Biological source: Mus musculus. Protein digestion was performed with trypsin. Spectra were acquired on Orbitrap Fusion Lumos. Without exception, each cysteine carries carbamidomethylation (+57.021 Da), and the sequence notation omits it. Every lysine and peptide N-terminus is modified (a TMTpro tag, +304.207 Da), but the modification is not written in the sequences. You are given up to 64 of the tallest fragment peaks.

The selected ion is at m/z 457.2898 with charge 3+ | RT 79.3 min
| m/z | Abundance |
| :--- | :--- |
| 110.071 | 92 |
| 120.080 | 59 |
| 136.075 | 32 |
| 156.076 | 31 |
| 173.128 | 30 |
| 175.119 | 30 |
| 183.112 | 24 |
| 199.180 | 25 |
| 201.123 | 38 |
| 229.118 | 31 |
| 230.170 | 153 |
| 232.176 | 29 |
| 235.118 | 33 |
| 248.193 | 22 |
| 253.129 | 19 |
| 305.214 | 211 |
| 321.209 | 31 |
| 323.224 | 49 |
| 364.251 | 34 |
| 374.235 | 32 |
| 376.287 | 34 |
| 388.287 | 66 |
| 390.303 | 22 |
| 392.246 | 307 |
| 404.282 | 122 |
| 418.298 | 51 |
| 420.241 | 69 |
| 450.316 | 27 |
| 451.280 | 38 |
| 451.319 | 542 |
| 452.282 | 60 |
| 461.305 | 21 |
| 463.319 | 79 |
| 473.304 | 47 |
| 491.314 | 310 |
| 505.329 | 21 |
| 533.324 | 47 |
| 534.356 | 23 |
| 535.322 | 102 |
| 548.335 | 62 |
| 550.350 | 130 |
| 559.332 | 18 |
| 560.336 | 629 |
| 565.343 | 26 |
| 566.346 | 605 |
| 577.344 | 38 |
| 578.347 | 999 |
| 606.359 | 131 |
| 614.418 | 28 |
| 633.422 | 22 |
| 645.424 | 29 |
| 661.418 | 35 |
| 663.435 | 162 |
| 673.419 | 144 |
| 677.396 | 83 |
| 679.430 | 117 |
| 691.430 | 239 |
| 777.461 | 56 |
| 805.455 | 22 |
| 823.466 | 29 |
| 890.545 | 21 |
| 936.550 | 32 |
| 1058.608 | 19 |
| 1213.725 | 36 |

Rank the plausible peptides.
SVSLLDK (confident, 99%)

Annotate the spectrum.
[(451.32, "y1"), (566.35, "y2"), (679.43, "y3"), (392.25, "b1"), (491.31, "b2"), (578.35, "b3"), (691.43, "b4"), (548.34, "y2-H2O"), (661.42, "y3-H2O"), (473.30, "b2-H2O"), (560.34, "b3-H2O"), (673.42, "b4-H2O"), (364.25, "a1"), (463.32, "a2"), (550.35, "a3"), (663.44, "a4"), (173.13, "SL-CO internal"), (183.11, "SL-H2O internal"), (201.12, "SL internal"), (229.12, "LD internal"), (305.21, "intact tag")]